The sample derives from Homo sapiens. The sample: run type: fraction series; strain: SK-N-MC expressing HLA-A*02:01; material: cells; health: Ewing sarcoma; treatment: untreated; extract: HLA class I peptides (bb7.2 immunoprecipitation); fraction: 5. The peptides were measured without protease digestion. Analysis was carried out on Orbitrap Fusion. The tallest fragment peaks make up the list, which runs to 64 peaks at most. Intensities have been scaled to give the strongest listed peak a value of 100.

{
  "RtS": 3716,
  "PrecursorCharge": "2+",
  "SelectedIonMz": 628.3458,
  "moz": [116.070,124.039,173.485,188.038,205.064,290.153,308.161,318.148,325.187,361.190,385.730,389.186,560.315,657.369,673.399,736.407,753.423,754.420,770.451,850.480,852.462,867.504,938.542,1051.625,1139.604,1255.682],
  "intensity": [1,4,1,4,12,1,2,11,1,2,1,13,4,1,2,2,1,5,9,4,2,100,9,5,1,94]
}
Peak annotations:
560.315,y5
673.399,y6
770.451,y7
385.730,y7++
867.504,y8
938.542,y9
1051.625,y10
205.064,b2
318.148,b3
389.186,b4
753.423,y7-NH3
850.480,y8-NH3
325.187,b4-CH4SO
290.153,a3
361.190,a4
1255.682,p
Putative IDs:
* GM[Oxidation]LAPPLGNTRL (confidence 0.99)
PTMs: oxidation on M2 | Calculated monoisotopic mass: 1254.6754 Da | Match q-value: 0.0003 | Protein's organism: Homo sapiens | Precursor neutral mass: 1254.677 Da